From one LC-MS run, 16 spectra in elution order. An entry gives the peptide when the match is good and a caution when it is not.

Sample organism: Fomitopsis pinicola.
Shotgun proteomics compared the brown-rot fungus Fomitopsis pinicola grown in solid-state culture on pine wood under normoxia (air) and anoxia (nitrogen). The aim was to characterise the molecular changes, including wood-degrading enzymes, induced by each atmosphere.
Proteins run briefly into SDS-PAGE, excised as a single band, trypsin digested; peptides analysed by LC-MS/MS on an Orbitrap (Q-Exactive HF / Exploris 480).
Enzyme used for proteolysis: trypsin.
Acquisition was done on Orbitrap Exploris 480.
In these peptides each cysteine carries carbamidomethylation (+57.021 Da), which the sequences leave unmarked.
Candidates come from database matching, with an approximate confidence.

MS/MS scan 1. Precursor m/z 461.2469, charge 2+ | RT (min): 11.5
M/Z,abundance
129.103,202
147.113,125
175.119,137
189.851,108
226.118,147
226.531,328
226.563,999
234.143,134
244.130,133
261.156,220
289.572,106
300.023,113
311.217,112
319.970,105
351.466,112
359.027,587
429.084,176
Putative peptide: no reliable match

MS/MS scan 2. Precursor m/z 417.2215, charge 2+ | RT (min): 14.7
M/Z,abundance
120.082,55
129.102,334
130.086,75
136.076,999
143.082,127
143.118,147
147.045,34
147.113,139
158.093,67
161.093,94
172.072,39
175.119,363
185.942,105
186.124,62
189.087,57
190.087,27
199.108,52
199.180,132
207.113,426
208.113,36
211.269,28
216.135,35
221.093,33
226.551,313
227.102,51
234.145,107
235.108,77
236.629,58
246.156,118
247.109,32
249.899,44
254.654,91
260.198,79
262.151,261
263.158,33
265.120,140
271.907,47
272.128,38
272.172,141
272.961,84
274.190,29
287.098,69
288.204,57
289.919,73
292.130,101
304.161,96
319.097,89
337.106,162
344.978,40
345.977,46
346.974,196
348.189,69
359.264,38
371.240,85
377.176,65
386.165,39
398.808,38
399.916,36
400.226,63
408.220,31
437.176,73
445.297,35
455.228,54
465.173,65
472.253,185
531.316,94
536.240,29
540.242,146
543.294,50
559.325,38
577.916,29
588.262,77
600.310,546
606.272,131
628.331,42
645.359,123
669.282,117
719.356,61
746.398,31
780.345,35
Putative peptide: STNGDVLK (prob. 0.90)
Mass error: -0.7 ppm | Share of listed intensity explained: 13%
Annotation:
129.102,y1-18
130.086,y1-17
147.113,y1
161.093,a2
189.087,b2
260.198,y2
359.264,y3
408.220,parent-18(2+)
531.316,y5
628.331,y6-17
645.359,y6
746.398,y7

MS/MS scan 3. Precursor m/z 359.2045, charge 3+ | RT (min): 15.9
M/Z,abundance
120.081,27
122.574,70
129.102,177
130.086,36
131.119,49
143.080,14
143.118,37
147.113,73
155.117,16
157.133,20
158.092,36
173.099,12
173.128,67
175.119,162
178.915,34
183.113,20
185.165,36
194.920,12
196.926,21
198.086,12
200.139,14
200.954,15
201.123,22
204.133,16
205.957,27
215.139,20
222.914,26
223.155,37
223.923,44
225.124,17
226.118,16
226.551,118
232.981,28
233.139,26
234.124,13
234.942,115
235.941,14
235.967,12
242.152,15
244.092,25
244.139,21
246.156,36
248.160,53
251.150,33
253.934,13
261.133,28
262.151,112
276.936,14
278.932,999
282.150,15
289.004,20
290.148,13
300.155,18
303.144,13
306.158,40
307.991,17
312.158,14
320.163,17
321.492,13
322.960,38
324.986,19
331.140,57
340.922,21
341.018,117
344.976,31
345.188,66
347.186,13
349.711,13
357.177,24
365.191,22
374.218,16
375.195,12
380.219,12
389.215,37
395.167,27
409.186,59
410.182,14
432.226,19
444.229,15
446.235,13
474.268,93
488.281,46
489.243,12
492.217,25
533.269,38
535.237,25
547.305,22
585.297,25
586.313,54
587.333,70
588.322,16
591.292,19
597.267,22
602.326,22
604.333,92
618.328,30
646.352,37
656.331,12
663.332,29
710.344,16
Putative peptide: IVSLKEDSGK (prob. 0.25) / RSTRTGELR (prob. 0.05)
Annotation for the first candidate:
129.102,y1-18
130.086,y1-17
147.113,y1
185.165,a2
204.133,y2
432.226,y8(2+)
535.237,y5
663.332,y6

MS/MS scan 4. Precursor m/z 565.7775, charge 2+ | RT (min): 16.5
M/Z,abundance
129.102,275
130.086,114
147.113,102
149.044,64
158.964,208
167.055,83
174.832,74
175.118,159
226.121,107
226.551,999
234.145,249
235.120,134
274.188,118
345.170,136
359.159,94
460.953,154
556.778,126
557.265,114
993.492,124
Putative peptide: HPQLEYESK (prob. 0.90)
Mass error: +0.1 ppm | Share of listed intensity explained: 40%
Annotation:
129.102,y1-18
130.086,y1-17
147.113,y1
234.145,y2
235.120,b2
345.170,b3-18
556.778,parent-18(2+)
557.265,parent-17(2+)
993.492,y8

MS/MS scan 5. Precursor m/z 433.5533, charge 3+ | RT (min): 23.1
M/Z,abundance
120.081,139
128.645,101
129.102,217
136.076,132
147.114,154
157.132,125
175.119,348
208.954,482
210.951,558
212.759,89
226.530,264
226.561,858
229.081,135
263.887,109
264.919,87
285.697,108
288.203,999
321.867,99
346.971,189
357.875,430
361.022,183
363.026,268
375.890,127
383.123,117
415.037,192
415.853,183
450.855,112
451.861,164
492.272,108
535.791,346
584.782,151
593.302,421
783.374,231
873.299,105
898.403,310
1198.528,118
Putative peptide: (ac)-ADSSSHRLDLR (prob. 0.85)
Mass error: +0.5 ppm | Share of listed intensity explained: 29%
Annotation:
175.119,y1
229.081,b2
288.203,y2
492.272,y8(2+)
535.791,y9(2+)
584.782,y10-17(2+)
593.302,y10(2+)

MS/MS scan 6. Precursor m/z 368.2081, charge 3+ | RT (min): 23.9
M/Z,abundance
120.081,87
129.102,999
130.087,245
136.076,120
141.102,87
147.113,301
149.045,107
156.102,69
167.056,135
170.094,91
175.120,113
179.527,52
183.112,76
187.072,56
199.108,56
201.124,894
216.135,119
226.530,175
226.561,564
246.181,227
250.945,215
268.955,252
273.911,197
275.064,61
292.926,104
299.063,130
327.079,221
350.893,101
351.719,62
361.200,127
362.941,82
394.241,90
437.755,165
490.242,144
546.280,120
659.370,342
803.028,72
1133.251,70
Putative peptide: DLSKLNGEVK (prob. 0.98)
Mass error: -0.5 ppm | Share of listed intensity explained: 47%
Annotation:
129.102,y1-18
130.087,y1-17
147.113,y1
201.124,a2
246.181,y2
394.241,y7(2+)
437.755,y8(2+)
546.280,y5
659.370,y6

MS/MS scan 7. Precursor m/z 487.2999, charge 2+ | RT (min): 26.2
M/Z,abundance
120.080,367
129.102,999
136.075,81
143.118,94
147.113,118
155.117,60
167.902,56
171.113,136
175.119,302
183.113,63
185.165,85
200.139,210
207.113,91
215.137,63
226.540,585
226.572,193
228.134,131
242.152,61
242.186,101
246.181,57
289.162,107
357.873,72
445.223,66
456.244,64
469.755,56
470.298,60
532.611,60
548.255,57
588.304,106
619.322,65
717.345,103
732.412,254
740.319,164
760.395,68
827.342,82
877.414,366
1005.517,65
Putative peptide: KLLETELK (prob. 0.60)
Annotation:
129.102,y1-18
147.113,y1
242.186,b2
619.322,y5
732.412,y6

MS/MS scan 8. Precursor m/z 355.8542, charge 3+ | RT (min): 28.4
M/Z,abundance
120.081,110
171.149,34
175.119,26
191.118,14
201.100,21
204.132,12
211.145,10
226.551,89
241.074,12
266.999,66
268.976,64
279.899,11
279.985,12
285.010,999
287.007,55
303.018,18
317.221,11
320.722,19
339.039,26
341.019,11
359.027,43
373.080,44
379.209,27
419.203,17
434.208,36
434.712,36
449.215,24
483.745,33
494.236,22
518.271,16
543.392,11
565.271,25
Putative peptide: no confident match

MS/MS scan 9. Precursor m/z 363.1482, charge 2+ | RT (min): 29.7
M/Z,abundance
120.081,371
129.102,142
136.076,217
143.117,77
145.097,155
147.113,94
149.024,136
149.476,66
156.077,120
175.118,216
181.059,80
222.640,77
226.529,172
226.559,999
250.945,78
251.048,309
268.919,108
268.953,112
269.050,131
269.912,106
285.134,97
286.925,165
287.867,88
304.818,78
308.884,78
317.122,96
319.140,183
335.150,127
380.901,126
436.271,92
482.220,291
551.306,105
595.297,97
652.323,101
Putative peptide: no reliable match

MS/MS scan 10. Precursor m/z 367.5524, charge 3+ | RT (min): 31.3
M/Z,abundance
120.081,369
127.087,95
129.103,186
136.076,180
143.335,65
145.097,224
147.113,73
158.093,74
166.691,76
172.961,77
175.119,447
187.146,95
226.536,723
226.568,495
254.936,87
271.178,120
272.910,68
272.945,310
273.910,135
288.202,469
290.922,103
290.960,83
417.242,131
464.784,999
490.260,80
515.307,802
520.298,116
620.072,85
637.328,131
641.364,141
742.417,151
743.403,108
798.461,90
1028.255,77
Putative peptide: unidentified

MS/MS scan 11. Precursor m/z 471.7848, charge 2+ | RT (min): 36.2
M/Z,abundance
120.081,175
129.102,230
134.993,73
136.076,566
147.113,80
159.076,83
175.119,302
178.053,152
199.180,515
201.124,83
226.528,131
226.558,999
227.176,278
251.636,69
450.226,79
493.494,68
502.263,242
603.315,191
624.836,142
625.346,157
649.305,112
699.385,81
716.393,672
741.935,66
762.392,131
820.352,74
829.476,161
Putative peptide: ILLTPTER (prob. 0.95)
Mass error: +0.5 ppm | Share of listed intensity explained: 41%
Annotation:
175.119,y1
199.180,a2
227.176,b2
251.636,y4(2+)
502.263,y4
603.315,y5
716.393,y6
829.476,y7

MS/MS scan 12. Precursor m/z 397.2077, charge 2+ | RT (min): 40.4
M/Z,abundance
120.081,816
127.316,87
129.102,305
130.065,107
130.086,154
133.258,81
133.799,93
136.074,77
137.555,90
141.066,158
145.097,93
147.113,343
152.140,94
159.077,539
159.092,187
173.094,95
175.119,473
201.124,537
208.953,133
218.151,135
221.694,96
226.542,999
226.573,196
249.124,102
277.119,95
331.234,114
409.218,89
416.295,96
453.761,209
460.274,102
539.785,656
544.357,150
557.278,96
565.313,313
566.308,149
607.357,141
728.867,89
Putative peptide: no confident match

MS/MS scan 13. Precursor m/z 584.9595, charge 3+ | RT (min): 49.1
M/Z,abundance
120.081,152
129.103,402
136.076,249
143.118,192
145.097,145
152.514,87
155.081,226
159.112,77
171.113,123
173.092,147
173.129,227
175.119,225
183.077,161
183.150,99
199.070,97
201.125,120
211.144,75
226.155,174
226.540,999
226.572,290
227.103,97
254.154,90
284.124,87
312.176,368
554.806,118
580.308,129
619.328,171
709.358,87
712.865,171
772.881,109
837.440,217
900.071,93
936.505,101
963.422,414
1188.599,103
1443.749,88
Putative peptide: EAESVETAVKEEYLR (prob. 0.99)
Mass error: -0.6 ppm | Share of listed intensity explained: 24%
Annotation:
136.076,immonium Y
173.092,a2
175.119,y1
183.077,b2-18
554.806,y9(2+)
580.308,y4
619.328,y10(2+)
709.358,y5
837.440,y6
936.505,y7

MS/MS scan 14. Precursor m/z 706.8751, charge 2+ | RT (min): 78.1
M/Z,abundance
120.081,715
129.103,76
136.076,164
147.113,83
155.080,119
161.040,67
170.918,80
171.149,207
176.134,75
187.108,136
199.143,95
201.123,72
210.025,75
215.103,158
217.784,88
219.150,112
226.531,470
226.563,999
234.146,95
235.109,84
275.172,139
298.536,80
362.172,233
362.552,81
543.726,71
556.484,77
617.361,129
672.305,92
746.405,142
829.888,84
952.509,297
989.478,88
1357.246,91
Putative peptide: VDFVSFTGSVVAGK (prob. 0.90)
Mass error: +0.6 ppm | Share of listed intensity explained: 35%
Annotation:
120.081,immonium F
129.103,y1-18
147.113,y1
187.108,a2
215.103,b2
275.172,y3
362.172,b3
617.361,y7
952.509,y10

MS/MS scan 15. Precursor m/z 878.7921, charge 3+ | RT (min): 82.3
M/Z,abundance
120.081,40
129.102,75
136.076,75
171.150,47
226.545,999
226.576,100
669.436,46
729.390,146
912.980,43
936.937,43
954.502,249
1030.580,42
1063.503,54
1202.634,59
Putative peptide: VKGLEGVYAIGDIAMYPQPGTGELR (prob. 0.60)
Annotation:
136.076,immonium Y
729.390,y7
954.502,y9
1030.580,b10
1202.634,b12

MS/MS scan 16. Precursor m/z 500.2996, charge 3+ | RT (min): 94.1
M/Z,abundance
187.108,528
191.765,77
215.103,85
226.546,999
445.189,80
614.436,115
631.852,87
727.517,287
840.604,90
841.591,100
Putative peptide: DVDTDLLLVVLKR (prob. 0.90)
Mass error: +0.2 ppm | Share of listed intensity explained: 45%
Annotation:
187.108,a2
215.103,b2
614.436,y5
727.517,y6
840.604,y7